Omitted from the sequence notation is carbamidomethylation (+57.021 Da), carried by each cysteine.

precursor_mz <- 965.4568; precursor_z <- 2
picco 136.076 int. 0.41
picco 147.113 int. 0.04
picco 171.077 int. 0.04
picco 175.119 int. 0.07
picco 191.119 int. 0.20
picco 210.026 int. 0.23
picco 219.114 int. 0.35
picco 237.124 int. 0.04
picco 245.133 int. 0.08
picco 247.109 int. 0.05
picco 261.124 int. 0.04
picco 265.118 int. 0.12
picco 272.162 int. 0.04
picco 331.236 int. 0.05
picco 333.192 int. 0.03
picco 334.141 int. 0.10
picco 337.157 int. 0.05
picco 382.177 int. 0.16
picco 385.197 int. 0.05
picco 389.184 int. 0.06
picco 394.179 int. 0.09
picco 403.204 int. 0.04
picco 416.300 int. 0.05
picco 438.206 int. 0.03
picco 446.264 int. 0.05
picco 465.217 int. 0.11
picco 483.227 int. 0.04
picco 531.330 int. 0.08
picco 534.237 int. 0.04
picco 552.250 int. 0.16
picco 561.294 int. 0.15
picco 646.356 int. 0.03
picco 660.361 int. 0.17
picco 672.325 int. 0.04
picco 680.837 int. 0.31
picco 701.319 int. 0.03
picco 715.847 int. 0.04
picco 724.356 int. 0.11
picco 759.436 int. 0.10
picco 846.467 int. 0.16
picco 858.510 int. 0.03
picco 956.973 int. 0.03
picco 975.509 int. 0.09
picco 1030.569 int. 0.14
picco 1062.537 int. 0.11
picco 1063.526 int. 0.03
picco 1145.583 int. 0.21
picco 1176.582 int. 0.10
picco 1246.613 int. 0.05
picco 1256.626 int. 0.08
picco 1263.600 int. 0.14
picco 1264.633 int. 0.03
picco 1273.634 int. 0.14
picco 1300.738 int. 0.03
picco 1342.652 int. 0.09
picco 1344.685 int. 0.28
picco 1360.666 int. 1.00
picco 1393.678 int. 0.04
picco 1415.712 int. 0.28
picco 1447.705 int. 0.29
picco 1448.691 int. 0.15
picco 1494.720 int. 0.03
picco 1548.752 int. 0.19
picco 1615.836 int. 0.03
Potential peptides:
- AFYTSPSNSESVVDDALK | 99%
Modified residues: none; Molecular formula: C84H128N20O32; Error: -0.7 ppm; Backbone bonds with an ion: 15 of 17; Observed mass: 1928.899 Da; Residues whose order the peaks leave open: A1-F2, A16-L17
Interpreted peaks: {"1360.666": "y13", "136.076": "imm(Y)", "219.114": "b2", "680.837": "y13++", "1447.705": "y14", "191.119": "a2", "1548.752": "y15", "660.361": "y6", "552.250": "b5-H2O", "382.177": "b3", "846.467": "y8", "561.294": "y5", "1263.600": "y12", "265.118": "internal-YT", "1062.537": "y10", "465.217": "b4-H2O", "724.356": "y14++", "759.436": "y7", "1176.582": "y11", "975.509": "y9", "1342.652": "y13-H2O", "446.264": "y4", "331.236": "y3", "247.109": "internal-YT-H2O", "483.227": "b4", "715.847": "y14-NH3++", "147.113": "y1", "672.325": "y13-NH3++", "237.124": "internal-YT-CO"}
Looks chimeric with: LMASLAAQDGDVIDDKLR [z=2] - y1 175.119, b2 245.133, b4 403.204, y3 416.300, y4 531.330, y5 646.356, y7 858.510, y10 1145.583, y12 1344.685, y15 1615.836

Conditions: Enzyme used for proteolysis: trypsin. Instrument = Q Exactive.